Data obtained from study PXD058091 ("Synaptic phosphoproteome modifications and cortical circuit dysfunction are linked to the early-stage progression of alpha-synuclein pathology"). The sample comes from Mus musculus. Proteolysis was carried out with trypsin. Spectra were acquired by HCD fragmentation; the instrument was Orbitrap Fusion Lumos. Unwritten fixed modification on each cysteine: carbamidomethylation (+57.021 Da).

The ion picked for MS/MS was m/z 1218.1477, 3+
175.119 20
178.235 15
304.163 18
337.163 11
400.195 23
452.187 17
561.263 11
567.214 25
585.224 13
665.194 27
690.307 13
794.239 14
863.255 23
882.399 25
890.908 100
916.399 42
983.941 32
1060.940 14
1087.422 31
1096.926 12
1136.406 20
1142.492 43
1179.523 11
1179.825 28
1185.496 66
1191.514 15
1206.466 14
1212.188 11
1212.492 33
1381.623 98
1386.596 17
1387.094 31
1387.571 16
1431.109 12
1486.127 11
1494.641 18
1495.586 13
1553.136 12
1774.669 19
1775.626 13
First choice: [Gln->pyro-Glu]-QRS[Phospho]DDESPSTSSGSSDADQRDPAAPEPEEQEER (confidence 90%)
Molecular formula: C139H215N44O70P; Precursor mass error: -3.9 ppm; Share of listed intensity explained: 81%; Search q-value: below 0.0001; Protein's organism: Mus musculus; Observed mass: 3651.421 Da; Stretches of unproven order: Q1-D5, P8-D16, A17-D18, Q19-D21, P22-A24, P25-E26, P27-E28, Q30-E31
Annotated peaks: y15 2+ at 890.908 | y12 at 1381.623 | precursor-H3PO4 3+ at 1185.496 | y9 at 1142.492 | y7 at 916.399 | precursor-NH3 3+ at 1212.492 | y17 2+ at 983.941 | y26 2+ isotope at 1387.094 | b21-H3PO4 2+ at 1087.422 | b5 at 665.194 | y15-NH3 2+ at 882.399 | b5-H3PO4 at 567.214 | DQR internal at 400.195 | b7-H2O at 863.255 | y1 at 175.119 | b21 2+ at 1136.406 | b18-H3PO4 at 1774.669 | y28 2+ at 1494.641 | y2 at 304.163 | b4-H3PO4 at 452.187 | y26 2+ at 1386.596 | y22-H2O 2+ at 1191.514 | b6 at 794.239 | y5 at 690.307 | b3-H3PO4 at 337.163 | y28-NH3 2+ at 1486.127 | y4 at 561.263